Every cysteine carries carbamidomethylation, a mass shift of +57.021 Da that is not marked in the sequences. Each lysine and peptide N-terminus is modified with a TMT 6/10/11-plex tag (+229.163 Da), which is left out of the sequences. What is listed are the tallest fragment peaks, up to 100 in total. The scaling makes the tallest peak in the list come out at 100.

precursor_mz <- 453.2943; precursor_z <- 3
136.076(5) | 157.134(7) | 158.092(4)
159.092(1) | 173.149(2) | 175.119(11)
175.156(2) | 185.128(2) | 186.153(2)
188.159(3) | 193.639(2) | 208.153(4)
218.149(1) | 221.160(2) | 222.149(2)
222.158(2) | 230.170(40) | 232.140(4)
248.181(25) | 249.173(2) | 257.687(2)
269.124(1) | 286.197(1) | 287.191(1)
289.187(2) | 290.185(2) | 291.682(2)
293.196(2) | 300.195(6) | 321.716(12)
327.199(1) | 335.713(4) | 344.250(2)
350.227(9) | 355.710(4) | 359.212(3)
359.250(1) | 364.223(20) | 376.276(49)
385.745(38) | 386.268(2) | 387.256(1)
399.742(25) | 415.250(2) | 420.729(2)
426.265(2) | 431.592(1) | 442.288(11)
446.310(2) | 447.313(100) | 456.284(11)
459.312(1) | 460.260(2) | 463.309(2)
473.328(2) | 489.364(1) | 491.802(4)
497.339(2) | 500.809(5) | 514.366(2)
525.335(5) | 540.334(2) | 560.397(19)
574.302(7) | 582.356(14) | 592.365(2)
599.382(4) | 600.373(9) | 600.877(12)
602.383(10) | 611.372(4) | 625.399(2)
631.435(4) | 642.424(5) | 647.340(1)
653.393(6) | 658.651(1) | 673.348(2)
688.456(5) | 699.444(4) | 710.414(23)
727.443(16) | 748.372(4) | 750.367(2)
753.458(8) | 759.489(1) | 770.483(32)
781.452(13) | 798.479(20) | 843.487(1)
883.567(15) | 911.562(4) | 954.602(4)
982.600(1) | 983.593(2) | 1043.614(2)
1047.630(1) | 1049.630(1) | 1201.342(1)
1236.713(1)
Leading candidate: RGVGAGAIAK
ID confidence: confident
Error: +0.3 ppm | Intensity explained: 65% | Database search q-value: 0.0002 | Protein match: Vacuolar-sorting protein SNF8 (SNF8, Q96H20) | Protein's organism: Homo sapiens
Labelled peaks:
| m/z | ion |
|---|---|
| 376.276 | y1 |
| 447.313 | y2 |
| 560.397 | y3 |
| 631.435 | y4 |
| 688.456 | y5 |
| 759.489 | y6 |
| 386.268 | b1 |
| 193.639 | b1(2+) |
| 222.149 | b2(2+) |
| 599.382 | b4 |
| 300.195 | b4(2+) |
| 335.713 | b5(2+) |
| 727.443 | b6 |
| 364.223 | b6(2+) |
| 798.479 | b7 |
| 399.742 | b7(2+) |
| 911.562 | b8 |
| 456.284 | b8(2+) |
| 982.600 | b9 |
| 491.802 | b9(2+) |
| 359.250 | y1-NH3 |
| 426.265 | b2-NH3 |
| 525.335 | b3-NH3 |
| 582.356 | b4-NH3 |
| 291.682 | b4-NH3(2+) |
| 653.393 | b5-NH3 |
| 327.199 | b5-NH3(2+) |
| 710.414 | b6-NH3 |
| 355.710 | b6-NH3(2+) |
| 781.452 | b7-NH3 |
| 514.366 | a3 |
| 699.444 | a6 |
| 770.483 | a7 |
| 883.567 | a8 |
| 954.602 | a9 |
| 157.134 | AI-CO internal |
| 185.128 | AI internal |
| 230.170 | whole tag |

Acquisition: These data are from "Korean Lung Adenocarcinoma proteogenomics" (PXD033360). The sample was taken from Homo sapiens. Conditions of this sample: material: lung tissue; clinical group: never-smoker lung adenocarcinoma without EGFR or ALK alteration; extract: tryptic peptides, high-pH reversed-phase fraction, global proteome; fraction: 10. Digestion of the proteins employed trypsin. MS2 spectra: HCD, acquired on Q Exactive.